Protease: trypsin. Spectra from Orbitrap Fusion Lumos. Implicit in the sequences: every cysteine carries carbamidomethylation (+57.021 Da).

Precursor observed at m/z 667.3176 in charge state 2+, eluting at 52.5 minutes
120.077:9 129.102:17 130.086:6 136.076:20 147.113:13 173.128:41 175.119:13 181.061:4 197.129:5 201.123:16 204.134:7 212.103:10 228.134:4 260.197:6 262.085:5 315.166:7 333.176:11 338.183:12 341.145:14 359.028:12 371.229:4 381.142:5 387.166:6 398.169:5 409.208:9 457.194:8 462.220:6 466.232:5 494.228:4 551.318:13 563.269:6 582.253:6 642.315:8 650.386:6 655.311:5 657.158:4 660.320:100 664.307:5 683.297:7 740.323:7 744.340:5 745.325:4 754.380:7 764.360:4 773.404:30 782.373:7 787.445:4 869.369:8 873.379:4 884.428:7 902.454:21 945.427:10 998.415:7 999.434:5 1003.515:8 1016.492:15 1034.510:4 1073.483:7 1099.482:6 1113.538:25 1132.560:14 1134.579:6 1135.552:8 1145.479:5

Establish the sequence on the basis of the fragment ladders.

The precursor at m/z 667.3176, charge 2+, has a neutral mass of 1332.621 Da.

y ladder (C-terminus first), start = water + proton (19.018):
y1 147.113: +128.095 = K
y2 204.134: +57.021 = G
y3 333.176: +129.042 = E
y4 462.220: +129.044 = E
y5 563.269: +101.049 = T
y6 660.320: +97.051 = P
y7 773.404: +113.084 = L/I
y8 902.454: +129.050 = E
y9 1016.492: +114.038 = N
y10 1113.538: +97.046 = P
Interval from the last y ion to the full peptide (MH+): 220.09 = a gap, perhaps G + Y

Combined: [220.09]PNELPTEEGK. These steps give only the mass of each gap. Read L as L or I.

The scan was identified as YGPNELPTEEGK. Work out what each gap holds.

- YG: calculated 220.085, observed 220.09
Whole peptide: calculated 1332.620 Da, measured 1332.621.

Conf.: very high, 99%
Matched peaks: [(147.113, "y1"), (204.134, "y2"), (333.176, "y3"), (462.220, "y4"), (563.269, "y5"), (660.320, "y6"), (773.404, "y7"), (902.454, "y8"), (1016.492, "y9"), (1113.538, "y10"), (129.102, "y1-H2O"), (130.086, "y1-NH3"), (315.166, "y3-H2O"), (642.315, "y6-H2O"), (884.428, "y8-H2O"), (212.103, "int(PN)"), (341.145, "int(PNE)"), (398.169, "int(GPNE)"), (457.194, "int(PTEE)"), (136.076, "Y immonium")]
Looks chimeric with: SLETDHVYQIK (2+, m/z 666.84): b2 201.123, y2 260.197, y4 551.318, y5 650.386, b6 683.297, b7 782.373, y6 787.445, b8 945.427, y8 1003.515, b9 1073.483, y9 1132.560